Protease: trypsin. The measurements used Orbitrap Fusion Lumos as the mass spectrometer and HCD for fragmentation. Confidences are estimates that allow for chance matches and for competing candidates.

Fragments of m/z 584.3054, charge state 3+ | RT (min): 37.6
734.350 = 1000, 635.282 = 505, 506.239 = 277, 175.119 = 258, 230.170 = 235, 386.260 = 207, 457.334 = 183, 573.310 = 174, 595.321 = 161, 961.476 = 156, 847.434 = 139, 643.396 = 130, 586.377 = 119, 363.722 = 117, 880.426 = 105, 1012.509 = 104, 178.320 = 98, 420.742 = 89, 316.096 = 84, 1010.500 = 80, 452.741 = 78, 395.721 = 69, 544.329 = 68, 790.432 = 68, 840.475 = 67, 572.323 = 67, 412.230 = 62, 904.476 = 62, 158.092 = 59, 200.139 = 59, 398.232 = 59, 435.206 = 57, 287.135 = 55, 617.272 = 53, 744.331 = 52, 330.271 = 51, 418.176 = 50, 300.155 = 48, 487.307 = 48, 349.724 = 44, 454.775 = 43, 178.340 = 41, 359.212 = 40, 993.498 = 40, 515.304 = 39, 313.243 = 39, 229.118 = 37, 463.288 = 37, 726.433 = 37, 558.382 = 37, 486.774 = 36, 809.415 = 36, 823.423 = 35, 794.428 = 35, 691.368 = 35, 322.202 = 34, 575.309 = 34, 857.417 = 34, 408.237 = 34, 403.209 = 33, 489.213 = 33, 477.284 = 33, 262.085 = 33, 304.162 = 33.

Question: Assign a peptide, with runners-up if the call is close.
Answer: VK[TMT6plex]EGM[Oxidation]NIVEAMER
Confidence: 99%
Other possibilities: -

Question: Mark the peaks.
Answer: y1-NH3+ at 158.092; y1+ at 175.119; int(VE) at 229.118; whole tag at 230.170; int(M[Oxidation]N) at 262.085; y2-NH3+ at 287.135; int(VEA) at 300.155; y2+ at 304.162; b4++ at 322.202; b5++ at 395.721; y3-NH3+ at 418.176; y3+ at 435.206; b6++ at 452.741; b2+ at 457.334; int(K[TMT6plex]E) at 487.307; y4-NH3+ at 489.213; y4+ at 506.239; int(K[TMT6plex]EG) at 544.329; a3+ at 558.382; b3+ at 586.377; y5-H2O+ at 617.272; y5+ at 635.282; b4+ at 643.396; int(K[TMT6plex]EGM[Oxidation]) at 691.368; b5-CH4SO+ at 726.433; y6+ at 734.350; b5+ at 790.432; b6-CH4SO+ at 840.475; y7+ at 847.434; b6+ at 904.476; y8+ at 961.476

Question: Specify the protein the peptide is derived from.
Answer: Peptidyl-prolyl cis-trans isomerase A (PPIA, P62937), residues 132 to 144.

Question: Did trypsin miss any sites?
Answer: 1 missed, following K2.